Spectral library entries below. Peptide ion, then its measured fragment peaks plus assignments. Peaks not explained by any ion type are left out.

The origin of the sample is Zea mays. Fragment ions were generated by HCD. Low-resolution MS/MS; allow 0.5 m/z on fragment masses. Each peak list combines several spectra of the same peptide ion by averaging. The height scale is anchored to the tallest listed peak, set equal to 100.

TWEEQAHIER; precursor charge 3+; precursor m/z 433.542
158.13 27 y1-NH3
159.18 44 immonium W
175.19 100 y1
260.18 56 a2
277.75 28 y4^2
288.24 25 b2
304.23 33 y2
313.32 10 y5^2
368.35 84 y6-H2O^2
377.28 73 y6^2
417.31 58 y3
554.39 66 y4
555.37 17 y4+i
625.49 58 y5
736.44 17 y6-NH3
753.49 70 y6
Certainty: 0.99